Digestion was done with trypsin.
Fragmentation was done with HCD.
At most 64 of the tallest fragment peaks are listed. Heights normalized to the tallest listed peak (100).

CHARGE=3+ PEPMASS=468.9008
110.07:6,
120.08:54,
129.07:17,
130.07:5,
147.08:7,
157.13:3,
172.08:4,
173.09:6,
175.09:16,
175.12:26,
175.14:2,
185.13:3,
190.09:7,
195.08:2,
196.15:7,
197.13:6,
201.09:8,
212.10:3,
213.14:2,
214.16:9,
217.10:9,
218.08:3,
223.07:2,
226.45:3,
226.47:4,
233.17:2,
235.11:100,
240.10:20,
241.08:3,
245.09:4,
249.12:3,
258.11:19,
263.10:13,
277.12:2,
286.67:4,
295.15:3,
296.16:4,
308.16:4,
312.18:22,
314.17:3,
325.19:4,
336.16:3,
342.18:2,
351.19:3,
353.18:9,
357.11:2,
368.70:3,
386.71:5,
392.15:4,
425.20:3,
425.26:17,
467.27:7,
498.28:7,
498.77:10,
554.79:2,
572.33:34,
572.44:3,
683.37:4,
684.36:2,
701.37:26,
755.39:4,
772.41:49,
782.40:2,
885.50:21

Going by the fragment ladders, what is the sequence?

Since the precursor at m/z 468.9008 has charge 3+, its neutral mass is 1403.681 Da.

Reading the y ions from the C-terminus, with water plus a proton (19.018) as the start:
y1 175.12: +156.10 = R
y2 312.18: +137.06 = H
y3 425.26: +113.08 = L/I
y4 572.33: +147.07 = F
y5 701.37: +129.04 = E
y6 772.41: +71.04 = A
y7 885.50: +113.09 = L/I
Step from the final y ion to the whole peptide (MH+): 519.19 = unidentified residues

b-ion ladder, read starting at the N-terminus, from a single proton (1.007):
b2 263.10: +262.09 = a gap, perhaps D + F, or M + M
b3 392.15: +129.05 = E

Joining the ladders at b 392.15 and y 885.50: 128.05 = Q

Together the steps give [262.09 Da]EQLAEFLHR, with each open stretch written as its mass. Any L could be I.

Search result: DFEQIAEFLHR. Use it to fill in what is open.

262.09 = DF (calculated 262.095)
Whole peptide: calculated 1403.683 Da, measured 1403.681.

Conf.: confident
Fragment annotation: a2+ (235.11), F immonium (120.08), y6+ (772.41), y4+ (572.33), y1+ (175.12), y5+ (701.37), y2+ (312.18), y7+ (885.50), int(EQ-H2O) (240.10), int(EQ) (258.11), y3+ (425.26), b2+ (263.10), y8-NH3++ (498.77), int(AE) (201.09), y8-H2O++ (498.28), H immonium (110.07), int(AE-CO) (173.09), y6++ (386.71), y4++ (286.67), y5-H2O+ (683.37), b2-H2O+ (245.09), b3+ (392.15), y6-NH3+ (755.39), int(IAE-H2O) (296.16), int(IA) (185.13), int(IA-CO) (157.13), int(IAE) (314.17), int(FE-CO) (249.12), y2-NH3+ (295.15), y5++ (351.19), y5-H2O++ (342.18), int(FE) (277.12), y3++ (213.14)